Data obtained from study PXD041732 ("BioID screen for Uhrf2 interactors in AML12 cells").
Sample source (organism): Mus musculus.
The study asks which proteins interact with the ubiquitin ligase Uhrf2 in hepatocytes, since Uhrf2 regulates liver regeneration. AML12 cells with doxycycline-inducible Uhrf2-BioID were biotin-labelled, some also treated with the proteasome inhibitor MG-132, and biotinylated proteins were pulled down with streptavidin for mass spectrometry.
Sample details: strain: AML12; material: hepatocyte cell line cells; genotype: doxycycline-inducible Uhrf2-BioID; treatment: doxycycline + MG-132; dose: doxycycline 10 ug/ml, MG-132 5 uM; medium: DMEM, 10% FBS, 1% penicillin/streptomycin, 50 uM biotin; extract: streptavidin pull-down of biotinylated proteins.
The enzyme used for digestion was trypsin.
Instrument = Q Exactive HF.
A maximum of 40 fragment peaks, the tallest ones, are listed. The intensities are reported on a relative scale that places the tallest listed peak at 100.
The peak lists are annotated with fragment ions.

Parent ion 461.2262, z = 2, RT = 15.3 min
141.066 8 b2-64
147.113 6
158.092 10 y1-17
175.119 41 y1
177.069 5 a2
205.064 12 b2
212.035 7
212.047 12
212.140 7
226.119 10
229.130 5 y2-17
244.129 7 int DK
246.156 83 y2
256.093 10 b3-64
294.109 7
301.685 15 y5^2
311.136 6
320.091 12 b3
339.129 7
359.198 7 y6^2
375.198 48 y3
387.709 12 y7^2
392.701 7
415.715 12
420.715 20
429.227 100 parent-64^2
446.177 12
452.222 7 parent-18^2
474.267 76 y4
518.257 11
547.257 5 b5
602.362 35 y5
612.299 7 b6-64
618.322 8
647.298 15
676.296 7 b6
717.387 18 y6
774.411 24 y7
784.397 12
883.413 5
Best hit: M[+15.9949]GDKVEAR
Conf.: high
Modifications: oxidation on M1
Calculated mass: 920.4386 Da
Precursor error: -0.8 ppm
Share of listed intensity explained: 77%
Backbone bonds with an ion: 7 of 7
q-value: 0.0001
Precursor neutral mass: 920.438 Da
Order not fixed by the main ion series: none